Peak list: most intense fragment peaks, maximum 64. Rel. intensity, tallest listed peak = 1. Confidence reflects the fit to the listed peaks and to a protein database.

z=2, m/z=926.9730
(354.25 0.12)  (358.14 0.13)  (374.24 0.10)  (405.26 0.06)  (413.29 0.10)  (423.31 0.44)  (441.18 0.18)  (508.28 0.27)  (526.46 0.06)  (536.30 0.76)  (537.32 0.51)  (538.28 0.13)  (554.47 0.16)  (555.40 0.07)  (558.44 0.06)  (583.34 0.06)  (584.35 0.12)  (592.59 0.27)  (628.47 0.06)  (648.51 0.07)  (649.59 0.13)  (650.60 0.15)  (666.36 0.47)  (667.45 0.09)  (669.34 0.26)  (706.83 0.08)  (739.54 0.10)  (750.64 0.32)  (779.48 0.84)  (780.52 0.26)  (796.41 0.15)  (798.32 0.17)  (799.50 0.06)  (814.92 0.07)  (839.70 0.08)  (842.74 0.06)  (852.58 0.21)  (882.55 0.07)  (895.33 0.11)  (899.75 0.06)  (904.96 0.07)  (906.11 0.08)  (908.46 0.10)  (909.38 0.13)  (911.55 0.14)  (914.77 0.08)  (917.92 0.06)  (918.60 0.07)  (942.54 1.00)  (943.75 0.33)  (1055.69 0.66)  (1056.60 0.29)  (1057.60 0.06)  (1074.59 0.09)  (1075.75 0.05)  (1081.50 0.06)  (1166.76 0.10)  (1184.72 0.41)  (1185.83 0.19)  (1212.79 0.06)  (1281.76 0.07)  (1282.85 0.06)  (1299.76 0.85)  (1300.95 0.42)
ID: [-17.0265]-QLESIDELYLEYAKR [0.99]
Precursor mass error: +3.2 ppm | Explained intensity: 68% | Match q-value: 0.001 | Observed mass: 1851.931 Da | Order not fixed by the main ion series: Q1-L2, E11-Y12, A13-R15
Fragment annotation:
942.54,y7
1299.76,y10
779.48,y6
536.30,b5-H2O
1055.69,y8
666.36,y5
423.31,b4-H2O
1300.95,y10 isotope
1184.72,y9
750.64,y12^2
669.34,b6
780.52,y6 isotope
1185.83,y9 isotope
441.18,b4
798.32,b7
554.47,b5
650.60,y10^2
911.55,b8
354.25,b3
374.24,y3
413.29,a4
667.45,y5 isotope
1074.59,b9
706.83,y11^2
814.92,y13^2
648.51,y5-H2O
1281.76,y10-H2O
555.40,b5 isotope
526.46,a5
917.92,prec-H2O^2
799.50,b7 isotope
1282.85,y10-H2O isotope
1075.75,b9 isotope

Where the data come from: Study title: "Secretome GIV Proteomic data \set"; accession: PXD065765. Grouper kidney cells infected with GIV (MOI 0.1, 24 h); supernatant filtered through 0.1 µm, concentrated on 3 kDa centrifugal filters, trypsin digested; label-free LC-MS/MS on LTQ Orbitrap Velos. Experimental condition: organism: Grouper iridovirus; grouper (host cells); strain: grouper kidney (GK) cell line; material: culture supernatant (secretome); treatment: Grouper iridovirus infection; dose: MOI 0.1; time: 24 hours post infection; extract: 0.1 µm filtered, 3 kDa concentrated supernatant proteins. Digestion protease: trypsin. Instrument = LTQ Orbitrap Velos; fragmentation = CID. Fragments were measured at unit resolution, so match them within 0.5 m/z.